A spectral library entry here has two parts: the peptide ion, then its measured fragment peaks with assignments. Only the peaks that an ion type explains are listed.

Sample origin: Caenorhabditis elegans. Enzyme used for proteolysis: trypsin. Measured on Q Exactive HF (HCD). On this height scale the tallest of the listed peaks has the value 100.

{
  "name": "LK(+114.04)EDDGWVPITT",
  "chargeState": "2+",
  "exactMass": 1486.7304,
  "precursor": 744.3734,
  "MZ": [120.066,159.092,183.149,197.129,203.103,211.144,215.139,221.113,294.181,312.192,356.232,413.239,431.250,485.272,530.319,715.326,772.348,940.417,958.427,1029.501,1039.485,1057.496,1267.634],
  "abundance": [10,11,76,5,28,76,15,65,9,53,5,24,100,6,6,6,6,6,29,10,14,74,8],
  "assignment": ["y1","immonium W","PI-CO internal","VP internal","y2-H2O","PI internal","IT internal","y2","PIT-H2O internal","PIT internal","b2","y4-H2O","y4","b3","y5","b5","b6","b7-H2O","b7","a8","b8-H2O","b8","b10"]
}
Assignment confidence: very strong, 99%

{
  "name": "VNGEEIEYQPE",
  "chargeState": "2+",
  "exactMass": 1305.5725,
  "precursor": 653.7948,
  "MZ": [101.071,102.055,136.076,148.060,214.119,227.103,243.134,245.113,292.129,301.114,316.114,355.161,356.145,372.178,400.183,403.161,421.172,430.157,512.197,529.225,642.308,754.329,771.352],
  "abundance": [5,4,13,5,3,2,2,100,4,2,3,4,2,1,2,2,2,5,2,3,2,1,3],
  "assignment": ["immonium Q","immonium E","immonium Y","y1","b2","y2-H2O","EI internal","y2","YQ internal","NGE internal","GEE internal","y3-H2O","y3-NH3","EEI internal","b4","EYQ-H2O internal","EYQ internal","NGEE internal","b5-NH3","b5","b6","b7-NH3","b7"]
}
Assignment confidence: very strong, 99%